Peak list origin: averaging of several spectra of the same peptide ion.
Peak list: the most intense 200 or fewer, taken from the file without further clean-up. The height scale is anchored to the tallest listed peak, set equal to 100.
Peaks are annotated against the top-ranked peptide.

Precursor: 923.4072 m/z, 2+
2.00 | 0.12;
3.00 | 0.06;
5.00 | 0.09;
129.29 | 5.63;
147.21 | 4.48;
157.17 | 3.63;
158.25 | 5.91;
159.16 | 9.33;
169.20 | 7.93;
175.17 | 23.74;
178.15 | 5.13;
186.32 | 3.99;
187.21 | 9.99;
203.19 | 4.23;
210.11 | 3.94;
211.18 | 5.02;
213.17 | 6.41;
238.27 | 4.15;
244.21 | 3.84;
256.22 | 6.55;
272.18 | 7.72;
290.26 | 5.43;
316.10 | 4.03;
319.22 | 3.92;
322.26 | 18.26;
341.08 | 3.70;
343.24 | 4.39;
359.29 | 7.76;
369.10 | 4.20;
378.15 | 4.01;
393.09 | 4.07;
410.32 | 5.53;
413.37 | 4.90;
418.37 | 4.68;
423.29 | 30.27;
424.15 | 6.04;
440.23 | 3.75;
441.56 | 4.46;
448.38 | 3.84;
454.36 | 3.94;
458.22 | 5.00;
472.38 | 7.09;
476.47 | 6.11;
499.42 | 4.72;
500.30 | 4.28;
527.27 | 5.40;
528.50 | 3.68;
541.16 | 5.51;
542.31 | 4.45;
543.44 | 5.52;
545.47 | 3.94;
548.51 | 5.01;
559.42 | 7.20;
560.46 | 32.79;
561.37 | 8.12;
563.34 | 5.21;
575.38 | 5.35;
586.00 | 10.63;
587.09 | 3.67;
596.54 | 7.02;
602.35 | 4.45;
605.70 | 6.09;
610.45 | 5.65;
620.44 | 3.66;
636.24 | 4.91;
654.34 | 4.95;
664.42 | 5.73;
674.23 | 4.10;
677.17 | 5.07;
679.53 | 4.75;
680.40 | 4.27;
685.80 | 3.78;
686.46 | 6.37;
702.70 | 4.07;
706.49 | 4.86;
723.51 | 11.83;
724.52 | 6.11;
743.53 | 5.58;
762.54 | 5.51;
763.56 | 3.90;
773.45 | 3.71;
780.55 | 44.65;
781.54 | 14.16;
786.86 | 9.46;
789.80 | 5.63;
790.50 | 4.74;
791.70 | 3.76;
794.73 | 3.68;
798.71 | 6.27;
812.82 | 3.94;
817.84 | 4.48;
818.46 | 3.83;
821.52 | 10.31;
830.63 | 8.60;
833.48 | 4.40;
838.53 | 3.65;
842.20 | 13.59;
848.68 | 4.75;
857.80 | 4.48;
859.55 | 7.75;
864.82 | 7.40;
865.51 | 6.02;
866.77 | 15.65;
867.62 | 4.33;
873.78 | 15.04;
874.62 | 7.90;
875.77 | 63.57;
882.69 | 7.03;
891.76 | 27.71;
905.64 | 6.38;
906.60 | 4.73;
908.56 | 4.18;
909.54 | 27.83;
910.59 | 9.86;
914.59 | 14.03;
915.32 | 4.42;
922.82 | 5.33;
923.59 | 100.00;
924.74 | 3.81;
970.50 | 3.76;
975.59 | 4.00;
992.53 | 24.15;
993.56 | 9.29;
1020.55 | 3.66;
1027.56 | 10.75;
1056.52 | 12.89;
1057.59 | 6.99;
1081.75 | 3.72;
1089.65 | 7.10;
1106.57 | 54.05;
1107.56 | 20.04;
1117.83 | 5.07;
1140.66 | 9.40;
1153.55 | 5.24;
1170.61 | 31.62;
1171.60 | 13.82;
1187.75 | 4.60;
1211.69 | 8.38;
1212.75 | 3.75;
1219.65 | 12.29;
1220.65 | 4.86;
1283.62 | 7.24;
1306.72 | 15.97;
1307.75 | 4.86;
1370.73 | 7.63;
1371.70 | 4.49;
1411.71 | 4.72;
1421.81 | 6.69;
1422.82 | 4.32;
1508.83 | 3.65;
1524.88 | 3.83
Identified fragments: 175.17 y1, 322.26 y2, 423.29 y3, 560.46 y4, 723.51 y5, 780.55 y6, 909.54 y7, 1056.52 y8, 1170.61 y9, 586.00 y9 2+, 1283.62 y10, 1370.73 y11, 743.53 y12 2+, 786.86 y13 2+, 830.63 y14 2+, 187.21 b2, 563.34 b6, 790.50 b8, 1524.88 b14, 157.17 y1-H2O, 158.25 y1-NH3, 543.44 y4-NH3, 706.49 y5-NH3, 1153.55 y9-NH3, 169.20 b2-H2O, 256.22 b3-H2O, 343.24 b4-H2O, 458.22 b5-H2O, 545.47 b6-H2O, 773.45 b8-NH3, 1106.57 b11-NH3, 159.16 a2, 448.38 a5, 914.59 precursor-H2O 2+, 424.15 y3 iso1, 561.37 y4 iso1, 724.52 y5 iso1, 781.54 y6 iso1, 910.59 y7 iso1, 1057.59 y8 iso1, 1107.56 b11-NH3 iso1, 1171.60 y9 iso1, 1371.70 y11 iso1
Assignment: VSSSDSLNM(+15.99)EGYHTFR
Match confidence: firm
PTMs: oxidation on M9
Molecular formula: C77H116N22O29S
Matched intensity: 41%
Bond coverage: 14 of 15
Order taken from the database: V1-S2

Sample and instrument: The sample was obtained from Zea mays. Fragmentation used: HCD. Fragment tolerance: 0.5 m/z.